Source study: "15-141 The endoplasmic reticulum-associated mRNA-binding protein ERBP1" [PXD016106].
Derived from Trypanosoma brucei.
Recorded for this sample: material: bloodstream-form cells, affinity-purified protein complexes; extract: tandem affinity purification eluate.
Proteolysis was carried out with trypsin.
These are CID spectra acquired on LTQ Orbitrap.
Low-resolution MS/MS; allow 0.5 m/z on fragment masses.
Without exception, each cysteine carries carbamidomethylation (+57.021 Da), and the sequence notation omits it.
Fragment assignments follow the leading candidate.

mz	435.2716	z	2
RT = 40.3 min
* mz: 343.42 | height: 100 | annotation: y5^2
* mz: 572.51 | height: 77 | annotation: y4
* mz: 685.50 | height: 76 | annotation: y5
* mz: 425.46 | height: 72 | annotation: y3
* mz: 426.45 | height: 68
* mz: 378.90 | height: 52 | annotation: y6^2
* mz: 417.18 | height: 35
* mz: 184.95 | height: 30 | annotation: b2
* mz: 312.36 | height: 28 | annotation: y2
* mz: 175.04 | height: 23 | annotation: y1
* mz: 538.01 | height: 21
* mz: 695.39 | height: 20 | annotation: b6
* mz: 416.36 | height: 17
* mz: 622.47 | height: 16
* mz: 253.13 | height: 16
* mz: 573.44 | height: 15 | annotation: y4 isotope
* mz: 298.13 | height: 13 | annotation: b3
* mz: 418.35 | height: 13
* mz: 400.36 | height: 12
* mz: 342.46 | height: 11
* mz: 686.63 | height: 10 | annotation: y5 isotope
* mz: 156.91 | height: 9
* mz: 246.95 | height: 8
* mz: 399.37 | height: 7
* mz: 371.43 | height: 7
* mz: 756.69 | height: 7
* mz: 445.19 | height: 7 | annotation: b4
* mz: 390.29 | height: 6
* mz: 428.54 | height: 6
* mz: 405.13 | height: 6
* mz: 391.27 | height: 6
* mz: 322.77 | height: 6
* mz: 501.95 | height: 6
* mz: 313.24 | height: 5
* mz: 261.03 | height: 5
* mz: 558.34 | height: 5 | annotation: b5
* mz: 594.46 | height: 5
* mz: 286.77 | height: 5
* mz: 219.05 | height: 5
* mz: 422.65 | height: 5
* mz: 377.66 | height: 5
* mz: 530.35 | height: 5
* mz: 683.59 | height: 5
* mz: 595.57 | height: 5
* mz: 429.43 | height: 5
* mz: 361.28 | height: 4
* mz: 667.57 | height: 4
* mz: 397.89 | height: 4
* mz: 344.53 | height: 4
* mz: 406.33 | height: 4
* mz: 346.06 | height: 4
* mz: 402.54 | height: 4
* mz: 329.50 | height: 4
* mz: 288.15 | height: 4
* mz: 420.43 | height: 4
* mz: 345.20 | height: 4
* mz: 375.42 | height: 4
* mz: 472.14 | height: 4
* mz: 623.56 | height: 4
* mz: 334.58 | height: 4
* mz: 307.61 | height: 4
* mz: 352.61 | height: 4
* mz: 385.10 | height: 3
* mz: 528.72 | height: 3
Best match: IALFLHR (prob. 99%)
Formula: C42H68N12O8 | Monoisotopic mass: 868.5283 Da | Mass error: +0.4 ppm | Share of listed intensity explained: 56% | Backbone bonds with an ion: 6 of 6 | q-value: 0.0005 | Protein: Clathrin heavy chain (Tb10.70.0830, Q38B01) | Position in protein: 1526-1532 | Protein's organism: Trypanosoma brucei | Precursor neutral mass: 868.529 Da